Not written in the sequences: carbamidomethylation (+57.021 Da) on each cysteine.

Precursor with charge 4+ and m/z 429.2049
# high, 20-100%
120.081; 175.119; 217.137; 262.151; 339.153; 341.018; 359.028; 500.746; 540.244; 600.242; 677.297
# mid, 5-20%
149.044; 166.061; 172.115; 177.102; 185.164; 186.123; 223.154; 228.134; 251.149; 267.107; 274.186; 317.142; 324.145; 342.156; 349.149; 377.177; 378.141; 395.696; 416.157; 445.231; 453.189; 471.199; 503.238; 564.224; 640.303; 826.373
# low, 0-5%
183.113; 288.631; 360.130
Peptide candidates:
1. GFHEEPQVLHYDSR (0.99)
Calculated monoisotopic mass: 1712.7907 Da | Precursor mass error: -0.1 ppm | Bond coverage: 11 of 13 | Protein: Methionine aminopeptidase (map, P0AE20) | Organism: Escherichia coli
Interpreted peaks: 175.119 (y1), 262.151 (y2), 377.177 (y3), 540.244 (y4), 677.297 (y5), 339.153 (y5^2), 395.696 (y6^2), 445.231 (y7^2), 342.156 (b3), 471.199 (b4), 600.242 (b5), 349.149 (b6^2), 500.746 (y8-NH3^2), 324.145 (b3-H2O), 453.189 (b4-H2O), 177.102 (a2), 223.154 (internal LH-CO), 228.134 (internal QV), 251.149 (internal LH), 267.107 (internal HE), 416.157 (internal HYD), 120.081 (imm F)

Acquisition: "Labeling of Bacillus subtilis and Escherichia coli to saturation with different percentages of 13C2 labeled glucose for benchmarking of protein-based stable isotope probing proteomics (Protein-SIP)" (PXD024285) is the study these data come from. The study covers Escherichia coli and Bacillus subtilis subsp. subtilis 6051-HGW. Recorded for this sample: strain: K12; material: cells; medium: M9 minimal medium with glucose; treatment: glucose-2-13C labeling; dose: 0% 13C2 glucose (natural abundance). The digestion used trypsin. MS2 spectra: HCD, acquired on Q Exactive Plus.